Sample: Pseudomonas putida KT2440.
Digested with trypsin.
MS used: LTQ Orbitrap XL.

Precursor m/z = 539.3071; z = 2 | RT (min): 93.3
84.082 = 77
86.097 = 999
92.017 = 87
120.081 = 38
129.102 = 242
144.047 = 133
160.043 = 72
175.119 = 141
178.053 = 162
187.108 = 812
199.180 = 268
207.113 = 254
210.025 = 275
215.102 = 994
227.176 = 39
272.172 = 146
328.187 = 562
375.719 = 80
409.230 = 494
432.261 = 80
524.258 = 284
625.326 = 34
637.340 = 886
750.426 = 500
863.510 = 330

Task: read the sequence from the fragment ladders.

The precursor appears at m/z 539.3071 with charge 2+; its neutral mass is 1076.600 Da.

Series: y; read from: C-terminus; start: water plus a proton (19.018):
y1 175.119: +156.101 = R
y2 272.172: +97.053 = P
y3 409.230: +137.058 = H
y4 524.258: +115.028 = D
y5 637.340: +113.082 = L/I
y6 750.426: +113.086 = L/I
y7 863.510: +113.084 = L/I
Intact peptide (MH+) less the final y ion: 214.10 = a gap that could be D + V

Here is the b series, read from the N-terminus and starting from a proton (1.007):
b2 215.102: +214.095 = a gap that could be D + V
b3 328.187: +113.085 = L/I

From these steps alone: (214.095 Da)LLLDHPR. Read L as L or I.

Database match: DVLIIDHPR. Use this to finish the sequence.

214.095 = DV (calculated 214.095)
Its calculated mass is 1076.598 Da, and the precursor gives 1076.600.

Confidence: almost certain, 99%
Fragment matches: 86.097 -> Imm-L/I, 215.102 -> b2, 637.340 -> y5, 187.108 -> a2, 328.187 -> b3, 750.426 -> y6, 409.230 -> y3, 863.510 -> y7, 524.258 -> y4, 199.180 -> LI-CO internal, 272.172 -> y2, 175.119 -> y1, 432.261 -> y7++, 375.719 -> y6++, 227.176 -> LI internal